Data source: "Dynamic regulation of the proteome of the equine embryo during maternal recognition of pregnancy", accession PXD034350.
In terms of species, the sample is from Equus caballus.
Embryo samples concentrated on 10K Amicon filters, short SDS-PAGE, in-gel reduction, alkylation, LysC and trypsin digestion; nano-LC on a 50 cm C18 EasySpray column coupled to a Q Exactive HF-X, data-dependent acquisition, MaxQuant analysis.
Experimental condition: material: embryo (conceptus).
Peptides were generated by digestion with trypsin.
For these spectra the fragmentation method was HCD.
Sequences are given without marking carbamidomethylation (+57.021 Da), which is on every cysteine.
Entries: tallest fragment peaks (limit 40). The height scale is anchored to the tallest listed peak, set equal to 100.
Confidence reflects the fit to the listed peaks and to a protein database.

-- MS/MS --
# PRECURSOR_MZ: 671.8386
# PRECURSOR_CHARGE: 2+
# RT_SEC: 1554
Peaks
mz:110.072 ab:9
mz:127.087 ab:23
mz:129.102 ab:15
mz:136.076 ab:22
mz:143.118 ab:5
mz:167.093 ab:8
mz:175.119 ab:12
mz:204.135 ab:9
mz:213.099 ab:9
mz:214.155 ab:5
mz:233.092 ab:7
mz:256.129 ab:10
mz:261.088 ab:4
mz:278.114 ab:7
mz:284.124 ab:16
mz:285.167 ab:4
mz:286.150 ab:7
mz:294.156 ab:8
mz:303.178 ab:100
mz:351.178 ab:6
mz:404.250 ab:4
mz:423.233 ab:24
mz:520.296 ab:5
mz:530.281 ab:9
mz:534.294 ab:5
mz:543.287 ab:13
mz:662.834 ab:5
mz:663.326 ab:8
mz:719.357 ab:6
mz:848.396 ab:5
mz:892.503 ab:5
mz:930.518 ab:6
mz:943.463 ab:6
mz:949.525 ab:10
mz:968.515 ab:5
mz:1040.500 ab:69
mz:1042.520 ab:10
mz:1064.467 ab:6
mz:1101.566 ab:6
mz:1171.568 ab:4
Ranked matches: no peptide assigned